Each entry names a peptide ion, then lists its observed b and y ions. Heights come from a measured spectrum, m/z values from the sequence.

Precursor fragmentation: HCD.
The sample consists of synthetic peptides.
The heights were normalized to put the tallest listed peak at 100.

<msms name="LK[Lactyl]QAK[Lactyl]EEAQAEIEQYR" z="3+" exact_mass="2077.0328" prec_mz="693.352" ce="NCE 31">
<mz_array>908.447 837.410 708.367 595.283 713.419 314.207 466.241 1036.506 442.266 513.303 175.119 842.462 486.256 357.213 421.735 338.182 971.504 1107.543 521.774 621.322 1042.542 354.687 1236.585 685.844 1170.600 1365.628 454.727 585.804 683.318 1241.637 1370.680 806.907 419.209 518.757 952.468</mz_array>
<intensity_array>100.0 86.1 75.1 65.8 48.3 47.0 46.5 41.4 37.8 36.5 34.4 31.8 29.7 21.1 20.7 20.2 19.7 13.6 13.0 11.0 9.1 7.8 6.5 3.4 3.0 2.4 2.3 2.3 2.0 1.6 1.5 1.3 0.8 0.7 0.3</intensity_array>
<assignment>"y7+" "y6+" "y5+" "y4+" "b5+" "b2+" "y3+" "y8+" "b3+" "b4+" "y1+" "b6+" "b7++" "b5++" "b6++" "y2+" "b7+" "y9+" "b8++" "b10++" "b8+" "y5++" "y10+" "b11++" "b9+" "y11+" "y7++" "b9++" "y11++" "b10+" "b11+" "b13++" "y6++" "y8++" "b15++"</assignment>
</msms>

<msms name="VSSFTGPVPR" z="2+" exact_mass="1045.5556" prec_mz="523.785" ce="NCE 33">
<mz_array>626.362 860.462 525.314 947.495 468.293 773.430 272.172 187.108 175.119 274.140 263.161 313.685 371.240 676.330 522.256 387.219 421.208</mz_array>
<intensity_array>100.0 88.4 86.5 66.1 43.0 36.0 26.4 24.7 10.4 4.2 1.6 1.4 1.4 1.1 1.0 0.8 0.7</intensity_array>
<assignment>"y6+" "y8+" "y5+" "y9+" "y4+" "y7+" "y2+" "b2+" "y1+" "b3+" "y5++" "y6++" "y3+" "b7+" "b5+" "y7++" "b4+"</assignment>
</msms>

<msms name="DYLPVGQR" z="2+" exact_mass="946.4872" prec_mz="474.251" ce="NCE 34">
<mz_array>556.320 279.098 175.119 278.664 669.404 360.199 459.267 645.324 303.178 335.206</mz_array>
<intensity_array>100.0 27.3 18.3 18.2 14.5 14.0 8.9 2.0 1.1 1.1</intensity_array>
<assignment>"y5+" "b2+" "y1+" "y5++" "y6+" "y3+" "y4+" "b6+" "y2+" "y6++"</assignment>
</msms>

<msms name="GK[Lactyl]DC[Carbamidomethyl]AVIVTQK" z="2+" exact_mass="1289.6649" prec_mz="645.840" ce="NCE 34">
<mz_array>258.145 376.219 588.372 475.287 373.172 687.440 758.477 147.113 275.171 816.392 1016.508 533.202 604.240</mz_array>
<intensity_array>100.0 98.8 61.4 61.2 43.2 37.2 34.1 32.8 23.5 9.2 5.4 4.3 2.2</intensity_array>
<assignment>"b2+" "y3+" "y5+" "y4+" "b3+" "y6+" "y7+" "y1+" "y2+" "b7+" "b9+" "b4+" "b5+"</assignment>
</msms>

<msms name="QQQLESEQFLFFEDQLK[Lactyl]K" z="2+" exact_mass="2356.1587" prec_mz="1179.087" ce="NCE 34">
<mz_array>347.229 147.113 257.124 979.509 832.441 460.313 1126.578 703.398 385.183</mz_array>
<intensity_array>100.0 98.6 58.9 43.6 39.2 34.0 30.0 29.0 24.4</intensity_array>
<assignment>"y2+" "y1+" "b2+" "y7+" "y6+" "y3+" "y8+" "y5+" "b3+"</assignment>
</msms>

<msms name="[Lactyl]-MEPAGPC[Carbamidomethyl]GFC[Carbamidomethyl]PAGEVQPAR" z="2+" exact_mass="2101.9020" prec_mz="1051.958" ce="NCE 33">
<mz_array>924.490 343.209 175.119 471.267 570.336 756.400 1288.610 699.378 827.437 246.156</mz_array>
<intensity_array>100.0 88.4 44.8 28.7 21.1 20.6 17.4 6.7 5.1 3.8</intensity_array>
<assignment>"y9+" "y3+" "y1+" "y4+" "y5+" "y7+" "y12+" "y6+" "y8+" "y2+"</assignment>
</msms>